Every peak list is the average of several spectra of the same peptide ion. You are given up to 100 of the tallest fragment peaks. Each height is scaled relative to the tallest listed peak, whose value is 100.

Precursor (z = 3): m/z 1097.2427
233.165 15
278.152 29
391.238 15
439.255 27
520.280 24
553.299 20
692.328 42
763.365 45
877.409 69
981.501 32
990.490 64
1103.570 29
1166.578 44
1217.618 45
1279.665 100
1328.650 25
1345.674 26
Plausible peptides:
* KFLYDTNVGAGLPVIENLQNLLNAGDELMK (prob. 90%)
Elemental formula: C147H237N37O46S
Calculated mass: 3288.7064 Da
Matched intensity: 98%
Bonds covered: 13 of 29
Taxon: Escherichia coli
Ion assignments: b12 = 1279.67; y8 = 877.41; y9 = 990.49; y7 = 763.37; y11 = 1217.62; b11 = 1166.58; y6 = 692.33; b8 = 981.50; y10 = 1103.57; y2 = 278.15; internal PVIE = 439.26; y12 = 1345.67; y12-NH3 = 1328.65; y4 = 520.28; internal PVIEN = 553.30; y3 = 391.24

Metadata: The sample comes from Escherichia coli. Tandem mass spectra were obtained by HCD.